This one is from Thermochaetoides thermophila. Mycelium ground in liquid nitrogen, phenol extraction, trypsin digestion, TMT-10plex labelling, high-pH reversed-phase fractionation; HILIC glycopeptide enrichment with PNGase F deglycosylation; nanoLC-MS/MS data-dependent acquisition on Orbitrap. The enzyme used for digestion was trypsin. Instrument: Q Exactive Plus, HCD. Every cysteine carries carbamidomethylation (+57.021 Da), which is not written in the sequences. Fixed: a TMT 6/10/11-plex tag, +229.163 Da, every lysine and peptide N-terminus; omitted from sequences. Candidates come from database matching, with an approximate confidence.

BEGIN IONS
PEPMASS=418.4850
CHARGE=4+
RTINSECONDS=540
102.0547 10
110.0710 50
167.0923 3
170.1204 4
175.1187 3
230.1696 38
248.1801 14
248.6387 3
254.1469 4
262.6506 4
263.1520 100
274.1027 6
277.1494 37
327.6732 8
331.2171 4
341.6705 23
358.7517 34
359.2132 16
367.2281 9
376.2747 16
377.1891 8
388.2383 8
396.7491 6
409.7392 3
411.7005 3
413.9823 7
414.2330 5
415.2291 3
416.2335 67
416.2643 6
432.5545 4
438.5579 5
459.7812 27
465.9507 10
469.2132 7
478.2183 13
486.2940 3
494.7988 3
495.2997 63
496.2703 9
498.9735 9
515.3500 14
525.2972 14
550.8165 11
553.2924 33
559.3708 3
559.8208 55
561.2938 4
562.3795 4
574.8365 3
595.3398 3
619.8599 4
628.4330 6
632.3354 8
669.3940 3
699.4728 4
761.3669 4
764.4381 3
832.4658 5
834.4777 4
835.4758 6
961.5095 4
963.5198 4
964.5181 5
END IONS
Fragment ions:
- immonium E, 102.0547
- immonium H, 110.0710
- whole tag, 230.1696
- internal ASD, 274.1027
- b3 2+, 277.1494
- a1, 331.2171
- b4 2+, 341.6705
- y4 2+, 358.7517
- b1, 359.2132
- y1, 376.2747
- b5 2+, 377.1891
- a2, 388.2383
- b6-H2O 2+, 411.7005
- parent-H2O 4+, 413.9823
- parent-NH3 4+, 414.2330
- b2, 416.2335
- y5 2+, 416.2643
- b10 3+, 432.5545
- y6 2+, 459.7812
- b7-H2O 2+, 469.2132
- b7 2+, 478.2183
- y7-H2O 2+, 486.2940
- y7 2+, 495.2997
- y2-NH3, 515.3500
- a3, 525.2972
- y8-H2O 2+, 550.8165
- b3, 553.2924
- y8 2+, 559.8208
- y3-NH3, 628.4330
- y4-NH3, 699.4728
Likeliest peptide: EGHEASDALRK
Posterior probability: 99%
Other candidates: none found
Mods: only the fixed ones
Molecular formula: C65[13C]8H121N19[15N]2O23
Calculated mass: 1669.9153 Da
Share of listed intensity explained: 69%
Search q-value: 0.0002
From protein: Acetyl-coenzyme A synthetase (CTHT_0004420, G0RZW2)
Position in protein: 950-960
Taxon: Chaetomium thermophilum
Neutral mass: 1669.911 Da
Residues whose order the peaks leave open: A8-R10